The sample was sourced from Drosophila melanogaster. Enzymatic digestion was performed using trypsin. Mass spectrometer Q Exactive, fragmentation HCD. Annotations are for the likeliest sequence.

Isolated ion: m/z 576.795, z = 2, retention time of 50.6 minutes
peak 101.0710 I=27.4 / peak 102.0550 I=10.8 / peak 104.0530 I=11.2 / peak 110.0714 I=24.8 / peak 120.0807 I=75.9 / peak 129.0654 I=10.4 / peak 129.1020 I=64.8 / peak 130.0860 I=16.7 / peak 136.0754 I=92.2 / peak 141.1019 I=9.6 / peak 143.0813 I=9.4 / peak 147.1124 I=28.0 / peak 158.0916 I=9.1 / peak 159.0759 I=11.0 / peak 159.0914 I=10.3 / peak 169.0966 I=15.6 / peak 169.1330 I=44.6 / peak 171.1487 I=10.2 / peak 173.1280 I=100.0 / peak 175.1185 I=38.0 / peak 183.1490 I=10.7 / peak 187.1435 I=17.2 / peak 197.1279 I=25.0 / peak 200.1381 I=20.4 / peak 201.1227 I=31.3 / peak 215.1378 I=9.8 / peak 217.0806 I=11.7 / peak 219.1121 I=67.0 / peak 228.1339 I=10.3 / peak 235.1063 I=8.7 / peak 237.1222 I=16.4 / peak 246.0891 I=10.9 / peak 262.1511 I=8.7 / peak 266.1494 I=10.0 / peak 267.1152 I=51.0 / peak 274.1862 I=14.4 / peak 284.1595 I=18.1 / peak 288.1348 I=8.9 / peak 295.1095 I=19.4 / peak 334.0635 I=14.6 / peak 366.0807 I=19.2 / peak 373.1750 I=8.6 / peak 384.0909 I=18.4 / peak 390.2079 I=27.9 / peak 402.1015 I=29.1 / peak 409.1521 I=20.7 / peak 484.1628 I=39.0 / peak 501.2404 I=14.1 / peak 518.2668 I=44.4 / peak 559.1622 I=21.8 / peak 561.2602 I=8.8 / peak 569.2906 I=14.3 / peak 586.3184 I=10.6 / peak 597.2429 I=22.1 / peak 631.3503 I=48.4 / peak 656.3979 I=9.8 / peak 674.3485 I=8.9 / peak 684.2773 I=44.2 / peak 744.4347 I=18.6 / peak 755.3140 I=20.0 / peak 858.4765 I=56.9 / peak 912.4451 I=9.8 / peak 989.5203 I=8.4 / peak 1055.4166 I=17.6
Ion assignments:
y1 +R	175.1185
y2 +S	262.1511
y4 +GA	390.2079
y5 +Q	518.2668
y6 +L	631.3503
y7 +L	744.4347
y8 +N	858.4765
y9 +M	989.5203
b2 +YM	295.1095
b3 +N	409.1521
y1-NH3	158.0916
y5-NH3	501.2404
a2	267.1152
immonium Q	101.0710
immonium M	104.0530
immonium Y	136.0754
Top hit: YMNLLQGASR, 0.99
Mods: none | Chemical formula: C49H81N15O15S | Monoisotopic mass: 1151.5757 Da | Intensity explained: 32% | Bonds covered: 8 of 9 | Source protein: MICOS complex subunit Mic60 (Mitofilin, P91928) | Location: 695-704 | Species: Drosophila melanogaster | Measured neutral mass: 1151.575 Da | Stretches of unproven order: G7-A8